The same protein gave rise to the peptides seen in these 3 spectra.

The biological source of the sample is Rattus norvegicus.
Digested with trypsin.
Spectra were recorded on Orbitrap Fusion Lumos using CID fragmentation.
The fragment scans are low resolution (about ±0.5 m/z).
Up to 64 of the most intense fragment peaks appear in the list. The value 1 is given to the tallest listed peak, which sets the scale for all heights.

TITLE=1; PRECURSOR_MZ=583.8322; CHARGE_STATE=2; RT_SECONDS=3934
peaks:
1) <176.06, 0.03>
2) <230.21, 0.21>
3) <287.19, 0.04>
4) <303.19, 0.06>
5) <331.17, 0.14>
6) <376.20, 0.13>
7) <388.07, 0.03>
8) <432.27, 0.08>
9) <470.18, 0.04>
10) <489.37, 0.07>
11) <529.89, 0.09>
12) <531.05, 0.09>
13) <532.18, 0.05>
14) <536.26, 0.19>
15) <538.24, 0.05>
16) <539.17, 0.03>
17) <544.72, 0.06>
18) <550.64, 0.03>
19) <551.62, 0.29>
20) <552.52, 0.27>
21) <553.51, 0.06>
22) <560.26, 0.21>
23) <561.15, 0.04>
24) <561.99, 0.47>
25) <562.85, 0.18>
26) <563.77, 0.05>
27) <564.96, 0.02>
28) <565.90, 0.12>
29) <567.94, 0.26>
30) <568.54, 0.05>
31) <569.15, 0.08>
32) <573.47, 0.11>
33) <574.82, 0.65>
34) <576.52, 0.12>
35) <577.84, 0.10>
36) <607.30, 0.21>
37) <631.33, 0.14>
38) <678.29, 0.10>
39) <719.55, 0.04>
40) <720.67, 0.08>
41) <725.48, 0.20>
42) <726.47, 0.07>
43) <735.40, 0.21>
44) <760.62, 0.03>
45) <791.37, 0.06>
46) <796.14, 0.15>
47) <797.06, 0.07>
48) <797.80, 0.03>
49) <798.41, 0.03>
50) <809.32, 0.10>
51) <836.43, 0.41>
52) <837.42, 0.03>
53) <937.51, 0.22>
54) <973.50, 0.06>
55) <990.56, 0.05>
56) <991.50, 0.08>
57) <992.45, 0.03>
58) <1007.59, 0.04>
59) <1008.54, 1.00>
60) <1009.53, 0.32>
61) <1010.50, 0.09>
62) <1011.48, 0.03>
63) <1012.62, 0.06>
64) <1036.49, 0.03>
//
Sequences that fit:
- [TMT6plex]-TTGAAC[Carbamidomethyl]K[TMT6plex]: 0.99
Labelled peaks: a1 303.19 | b1 331.17 | y1 376.20 | b2 432.27 | b3 489.37 | y2 536.26 | b4 560.26 | b4 M+1 561.15 | prec-H2O++ 574.82 | y3 607.30 | b5 631.33 | y4 678.29 | y5 735.40 | b6 791.37 | y6 836.43 | y6 M+1 837.42

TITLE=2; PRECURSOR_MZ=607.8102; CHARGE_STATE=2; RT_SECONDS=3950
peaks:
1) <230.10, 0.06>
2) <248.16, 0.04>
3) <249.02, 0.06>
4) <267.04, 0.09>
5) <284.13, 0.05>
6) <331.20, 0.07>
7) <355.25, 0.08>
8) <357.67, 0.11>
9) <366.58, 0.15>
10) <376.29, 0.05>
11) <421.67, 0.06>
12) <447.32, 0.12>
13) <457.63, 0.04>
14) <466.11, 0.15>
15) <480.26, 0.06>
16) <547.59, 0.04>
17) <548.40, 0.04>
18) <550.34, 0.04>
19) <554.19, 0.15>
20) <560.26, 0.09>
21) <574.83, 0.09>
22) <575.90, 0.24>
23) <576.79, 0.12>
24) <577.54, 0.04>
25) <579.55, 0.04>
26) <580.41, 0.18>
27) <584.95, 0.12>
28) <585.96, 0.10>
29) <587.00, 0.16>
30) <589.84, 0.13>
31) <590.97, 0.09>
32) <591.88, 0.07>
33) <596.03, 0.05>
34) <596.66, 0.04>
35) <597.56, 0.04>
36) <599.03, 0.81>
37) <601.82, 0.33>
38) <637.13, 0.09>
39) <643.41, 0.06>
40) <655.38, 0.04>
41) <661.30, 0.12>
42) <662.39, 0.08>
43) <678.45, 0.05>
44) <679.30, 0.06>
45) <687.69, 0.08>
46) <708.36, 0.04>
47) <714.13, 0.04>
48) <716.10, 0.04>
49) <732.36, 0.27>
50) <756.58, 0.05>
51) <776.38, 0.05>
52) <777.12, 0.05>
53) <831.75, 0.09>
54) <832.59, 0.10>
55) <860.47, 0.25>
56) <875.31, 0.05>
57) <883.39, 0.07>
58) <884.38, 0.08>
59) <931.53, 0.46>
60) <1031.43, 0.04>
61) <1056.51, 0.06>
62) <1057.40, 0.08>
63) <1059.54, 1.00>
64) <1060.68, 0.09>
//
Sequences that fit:
- [TMT6plex]-AGMATAQAQH: 0.99
Labelled peaks: y2-NH3 267.04 | y2 284.13 | y3 355.25 | y4-NH3 466.11 | y5 554.19 | b4 560.26 | prec-H2O++ 599.03 | b5-H2O 643.41 | y6 655.38 | b5 661.30 | y7-H2O 708.36 | b6 732.36 | b7 860.47 | b8 931.53 | b9 1059.54 | b9 M+1 1060.68

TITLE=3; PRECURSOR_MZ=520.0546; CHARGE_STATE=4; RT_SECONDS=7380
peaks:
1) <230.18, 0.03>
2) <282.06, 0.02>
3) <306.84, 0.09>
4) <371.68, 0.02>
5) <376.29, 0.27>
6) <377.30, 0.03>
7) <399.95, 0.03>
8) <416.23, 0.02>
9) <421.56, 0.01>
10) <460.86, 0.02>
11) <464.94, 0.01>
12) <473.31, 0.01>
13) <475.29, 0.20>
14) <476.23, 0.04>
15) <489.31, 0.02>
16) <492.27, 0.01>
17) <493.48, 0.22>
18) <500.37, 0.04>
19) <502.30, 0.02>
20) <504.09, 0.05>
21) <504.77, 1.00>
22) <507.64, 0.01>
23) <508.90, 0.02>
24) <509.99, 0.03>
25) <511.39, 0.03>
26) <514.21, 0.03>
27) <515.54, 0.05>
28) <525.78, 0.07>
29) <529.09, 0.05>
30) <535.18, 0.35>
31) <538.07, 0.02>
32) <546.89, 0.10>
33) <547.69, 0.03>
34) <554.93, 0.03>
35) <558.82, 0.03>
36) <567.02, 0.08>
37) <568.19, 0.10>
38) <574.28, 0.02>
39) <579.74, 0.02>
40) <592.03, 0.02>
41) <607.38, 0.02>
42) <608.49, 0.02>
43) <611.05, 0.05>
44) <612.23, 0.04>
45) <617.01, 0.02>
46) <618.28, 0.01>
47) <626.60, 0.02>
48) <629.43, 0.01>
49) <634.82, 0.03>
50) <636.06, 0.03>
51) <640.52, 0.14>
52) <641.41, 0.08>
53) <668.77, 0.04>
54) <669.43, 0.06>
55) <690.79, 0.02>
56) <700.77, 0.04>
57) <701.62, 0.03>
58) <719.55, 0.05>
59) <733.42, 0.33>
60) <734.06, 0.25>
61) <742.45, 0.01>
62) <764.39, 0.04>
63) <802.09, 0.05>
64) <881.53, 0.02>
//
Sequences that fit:
- [TMT6plex]-SVPK[TMT6plex]DFFGEHVK[TMT6plex]: 0.99
Labelled peaks: y3++ 306.84 | y1 376.29 | y1 M+1 377.30 | y2 475.29 | y2 M+1 476.23 | b5++ 493.48 | b10+++ 535.18 | y7++ 546.89 | b6++ 567.02 | b11+++ 568.19 | b7++ 640.52 | b9++ 733.42 | b10++ 802.09

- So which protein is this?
  Glutathione S-transferase kappa 1 (Gstk1, P24473).

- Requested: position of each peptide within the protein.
  SVPKDFFGEHVK (82-93), AGMATAQAQH (145-154), TTGAACK (171-177).

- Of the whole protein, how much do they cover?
  Covered residues: 29/226 (13%).